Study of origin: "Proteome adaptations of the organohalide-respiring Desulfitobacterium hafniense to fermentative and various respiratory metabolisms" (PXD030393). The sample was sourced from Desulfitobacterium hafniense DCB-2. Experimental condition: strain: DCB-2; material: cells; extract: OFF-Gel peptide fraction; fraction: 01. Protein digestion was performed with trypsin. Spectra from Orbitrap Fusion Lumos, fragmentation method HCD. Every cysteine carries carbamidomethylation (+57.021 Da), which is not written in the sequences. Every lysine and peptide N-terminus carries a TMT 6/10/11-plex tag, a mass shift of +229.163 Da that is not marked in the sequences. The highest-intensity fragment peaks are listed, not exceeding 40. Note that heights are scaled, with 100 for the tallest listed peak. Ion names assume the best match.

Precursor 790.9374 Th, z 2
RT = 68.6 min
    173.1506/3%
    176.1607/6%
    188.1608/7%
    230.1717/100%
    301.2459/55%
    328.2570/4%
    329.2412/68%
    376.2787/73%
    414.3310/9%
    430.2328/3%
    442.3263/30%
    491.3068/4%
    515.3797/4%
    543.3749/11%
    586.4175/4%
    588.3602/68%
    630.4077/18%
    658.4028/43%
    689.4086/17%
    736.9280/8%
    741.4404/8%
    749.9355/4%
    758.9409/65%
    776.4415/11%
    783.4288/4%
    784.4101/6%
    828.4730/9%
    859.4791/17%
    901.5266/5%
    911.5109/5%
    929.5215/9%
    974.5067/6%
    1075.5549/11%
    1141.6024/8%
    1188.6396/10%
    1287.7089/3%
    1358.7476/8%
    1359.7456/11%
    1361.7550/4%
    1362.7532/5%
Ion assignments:
376.2787 → y1 +K
491.3068 → y2 +D
588.3602 → y3 +P
689.4086 → y4 +T
776.4415 → y5 +S
329.2412 → b1 +V
442.3263 → b2 +I
543.3749 → b3 +T
658.4028 → b4 +D
859.4791 → y6-64
974.5067 → y7-64
1075.5549 → y8-64
1188.6396 → y9-64
741.4404 → b5-64
828.4730 → b6-64
929.5215 → b7-64
1141.6024 → b9-64
301.2459 → a1
414.3310 → a2
515.3797 → a3
630.4077 → a4
758.9409 → parent-64^2+
230.1717 → tag ion
Suggested sequence: VITDM(+15.99)STPDK
Certainty: 0.99
Precursor mass error: +4.4 ppm; Matched intensity: 88%; Bond coverage: 9 of 9; Protein match: ABC transporter substrate-binding protein (Dhaf_1947, B8FR72); Residues: 131-140; Observed mass: 1579.860 Da; Order not fixed by the main ion series: none